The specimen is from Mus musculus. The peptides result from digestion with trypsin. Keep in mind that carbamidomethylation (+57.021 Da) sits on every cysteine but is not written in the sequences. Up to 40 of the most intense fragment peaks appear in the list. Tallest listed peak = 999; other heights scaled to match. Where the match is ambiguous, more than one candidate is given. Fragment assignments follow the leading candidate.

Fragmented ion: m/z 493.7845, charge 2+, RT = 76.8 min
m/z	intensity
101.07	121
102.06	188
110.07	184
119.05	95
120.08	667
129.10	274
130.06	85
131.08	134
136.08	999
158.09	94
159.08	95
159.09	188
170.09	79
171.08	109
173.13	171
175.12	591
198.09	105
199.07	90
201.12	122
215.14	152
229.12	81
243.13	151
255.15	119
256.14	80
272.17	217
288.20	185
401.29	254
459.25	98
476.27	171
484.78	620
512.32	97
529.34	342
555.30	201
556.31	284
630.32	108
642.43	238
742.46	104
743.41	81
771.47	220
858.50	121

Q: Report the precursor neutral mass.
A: In daltons, 985.554, from (m/z − 1.00728) × 2.

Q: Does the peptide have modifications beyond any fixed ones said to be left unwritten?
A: Modifications to report: none.

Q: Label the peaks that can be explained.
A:
- 175.12: y1 +R
- 288.20: y2 +L
- 401.29: y3 +L
- 529.34: y4 +Q
- 642.43: y5 +L
- 771.47: y6 +E
- 858.50: y7 +S
- 158.09: y1-NH3
- 512.32: y4-NH3
- 198.09: b2-H2O
- 199.07: b2-NH3
- 101.07: a1
- 484.78: precursor-H2O 2+
- 102.06: imm. E

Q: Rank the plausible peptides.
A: QSELQLLR
Match probability: 0.99